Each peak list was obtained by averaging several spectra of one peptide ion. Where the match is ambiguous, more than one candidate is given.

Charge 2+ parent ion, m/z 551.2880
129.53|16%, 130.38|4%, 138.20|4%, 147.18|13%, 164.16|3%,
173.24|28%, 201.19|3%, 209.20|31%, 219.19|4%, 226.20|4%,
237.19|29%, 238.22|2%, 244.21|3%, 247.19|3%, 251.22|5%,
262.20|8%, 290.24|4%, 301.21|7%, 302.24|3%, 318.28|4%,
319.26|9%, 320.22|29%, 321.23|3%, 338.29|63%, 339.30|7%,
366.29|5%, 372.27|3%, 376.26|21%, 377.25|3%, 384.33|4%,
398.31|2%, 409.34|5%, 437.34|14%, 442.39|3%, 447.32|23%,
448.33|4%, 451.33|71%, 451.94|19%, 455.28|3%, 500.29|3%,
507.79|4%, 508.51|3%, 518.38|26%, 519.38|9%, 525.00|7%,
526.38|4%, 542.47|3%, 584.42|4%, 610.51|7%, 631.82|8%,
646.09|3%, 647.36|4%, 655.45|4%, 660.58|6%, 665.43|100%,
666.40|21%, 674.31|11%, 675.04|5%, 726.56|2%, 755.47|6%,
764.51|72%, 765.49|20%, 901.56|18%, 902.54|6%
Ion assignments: 147.18 y1, 173.24 a2, 201.19 b2, 244.21 y2-H2O, 262.20 y2, 301.21 y3-H2O, 319.26 y3, 320.22 b3-H2O, 338.29 b3, 376.26 y4, 377.25 y4 iso1, 409.34 a4, 437.34 b4, 447.32 y5, 448.33 y5 iso1, 451.33 y9++, 500.29 y6-H2O, 518.38 y6, 519.38 y6 iso1, 584.42 b5, 647.36 y7-H2O, 655.45 b6, 665.43 y7, 666.40 y7 iso1, 726.56 b7, 755.47 a8, 764.51 y8, 901.56 y9, 902.54 y9 iso1
ID: SLHVFAAGGDK - 0.99
PTMs: none | Theoretical neutral mass: 1100.5615 Da | Share of listed intensity explained: 70% | Cleavages seen: 9 of 10 | Stretches of unproven order: S1-L2

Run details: Sample from Zea mays. Tandem mass spectra were obtained by HCD. Low-resolution MS/MS; allow 0.5 m/z on fragment masses.